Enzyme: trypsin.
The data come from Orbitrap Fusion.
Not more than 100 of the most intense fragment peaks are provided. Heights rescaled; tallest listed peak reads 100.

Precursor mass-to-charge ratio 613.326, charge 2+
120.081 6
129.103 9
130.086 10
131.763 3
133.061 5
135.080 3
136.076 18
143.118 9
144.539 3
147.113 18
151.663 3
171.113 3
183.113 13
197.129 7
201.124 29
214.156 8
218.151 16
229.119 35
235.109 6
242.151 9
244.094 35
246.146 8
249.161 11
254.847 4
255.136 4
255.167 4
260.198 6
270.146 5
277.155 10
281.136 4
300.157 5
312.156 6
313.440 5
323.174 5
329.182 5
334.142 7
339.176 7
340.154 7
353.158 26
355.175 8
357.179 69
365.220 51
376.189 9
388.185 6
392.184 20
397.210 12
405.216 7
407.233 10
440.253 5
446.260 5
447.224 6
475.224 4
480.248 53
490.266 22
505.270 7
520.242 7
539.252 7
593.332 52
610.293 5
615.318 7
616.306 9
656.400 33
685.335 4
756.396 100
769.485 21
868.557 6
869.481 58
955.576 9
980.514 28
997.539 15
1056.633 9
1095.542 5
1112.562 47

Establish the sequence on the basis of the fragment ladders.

Precursor m/z 613.326, charge 2+, neutral mass 1224.637 Da.

Reading the y ions from the C-terminus, with water plus a proton (19.018) as the start:
y1 147.113: +128.095 = K
y2 218.151: +71.038 = A
y3 365.220: +147.069 = F
y4 480.248: +115.028 = D
y5 593.332: +113.084 = L/I
y6 756.396: +163.064 = Y
y7 869.481: +113.085 = L/I
y8 997.539: +128.058 = Q
y9 1112.562: +115.023 = D
Between the last y ion and the whole peptide (MH+): 113.08 = L/I

b ions in order from the N-terminus, measured from a proton (1.007):
b2 229.119: +228.112 = a gap, perhaps D + L/I, or E + V, or M + P
b3 357.179: +128.060 = Q

For the matched peptide, IDQLYLDFAK, the calculated mass is 1224.639 Da. The steps do not tell L from I, so the letters chosen there are not shown by the ladders.

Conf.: 0.99
Marked peaks: 147.113: y1; 218.151: y2; 365.220: y3; 480.248: y4; 593.332: y5; 756.396: y6; 869.481: y7; 997.539: y8; 1112.562: y9; 229.119: b2; 357.179: b3; 129.103: y1-H2O; 130.086: y1-NH3; 980.514: y8-NH3; 490.266: y8-H2O^2; 1095.542: y9-NH3; 340.154: b3-NH3; 615.318: b5-H2O; 616.306: b5-NH3; 201.124: a2; 329.182: a3; 214.156: int QL-CO; 242.151: int QL; 244.094: int DQ; 249.161: int LY-CO; 277.155: int LY; 334.142: int DFA; 376.189: int LDF; 392.184: int YLD; 405.216: int QLY; 447.224: int LDFA; 505.270: int LYLD; 520.242: int DQLY; 539.252: int YLDF; 120.081: imm. F; 136.076: imm. Y